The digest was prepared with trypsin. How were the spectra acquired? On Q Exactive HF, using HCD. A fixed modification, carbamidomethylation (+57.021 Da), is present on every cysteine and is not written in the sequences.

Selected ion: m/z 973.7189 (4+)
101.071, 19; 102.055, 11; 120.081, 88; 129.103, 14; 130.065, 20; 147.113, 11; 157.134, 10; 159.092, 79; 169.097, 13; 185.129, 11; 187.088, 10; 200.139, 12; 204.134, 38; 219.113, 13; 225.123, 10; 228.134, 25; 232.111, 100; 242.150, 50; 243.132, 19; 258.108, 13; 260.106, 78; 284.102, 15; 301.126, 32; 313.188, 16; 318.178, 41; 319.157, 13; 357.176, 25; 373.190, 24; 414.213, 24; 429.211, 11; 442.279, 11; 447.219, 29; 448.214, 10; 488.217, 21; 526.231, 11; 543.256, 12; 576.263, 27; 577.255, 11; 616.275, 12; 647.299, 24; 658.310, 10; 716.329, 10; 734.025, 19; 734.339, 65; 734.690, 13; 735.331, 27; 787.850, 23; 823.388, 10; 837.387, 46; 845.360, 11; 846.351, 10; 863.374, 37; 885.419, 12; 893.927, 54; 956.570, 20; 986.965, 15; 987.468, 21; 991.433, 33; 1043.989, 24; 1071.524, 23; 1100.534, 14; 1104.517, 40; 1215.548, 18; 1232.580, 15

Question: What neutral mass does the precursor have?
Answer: Taking the proton mass 1.00728 off the m/z and then multiplying by 4 gives 3890.846 Da.

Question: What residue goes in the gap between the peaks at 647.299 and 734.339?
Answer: The step is 87.040; serine (S) has residue mass 87.032 and matches it.

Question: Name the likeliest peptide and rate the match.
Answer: CVLDQGIERPSM(+15.99)GDVLWNLEFALQLQESAEENGK [near certain, 99%]

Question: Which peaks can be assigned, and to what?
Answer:
y1	147.113
y2	204.134
y3	318.178
y4	447.219
y5	576.263
y6	647.299
y7	734.339
y8	863.374
y9	991.433
y10	1104.517
y11	1232.580
b2	260.106
b3	373.190
b4	488.217
b5	616.275
b9	1071.524
b14^2	787.850
b15^2	837.387
b16^2	893.927
b17^2	986.965
b18^2	1043.989
b19^2	1100.534
y1-18	129.103
y4-18	429.211
y8-18	845.360
y8-17	846.351
y11-17	1215.548
b16-17^2	885.419
a2	232.111
int(AL-28)	157.134
int(AL)	185.129
int(NL-28)	200.139
int(FA)	219.113
int(IE-18)	225.123
int(NL)	228.134
int(LQ)	242.150
int(IE)	243.132
int(QE)	258.108
int(ALQ)	313.188
int(LDQ)	357.176
int(LWN)	414.213
int(WNLE)	543.256
imm. Q	101.071
imm. E	102.055
imm. F	120.081
imm. W	159.092
b17^2 13C	987.468

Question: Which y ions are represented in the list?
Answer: y1, y2, y3, y4, y5, y6, y7, y8, y9, y10 and y11.

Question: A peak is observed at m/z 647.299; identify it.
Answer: The identity of the m/z 647.299 peak is y6: the last 6 residues (AEENGK), charge 1+.

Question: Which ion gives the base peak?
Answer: m/z 232.111: a2, the first 2 residues (CV), charge 1+, minus CO.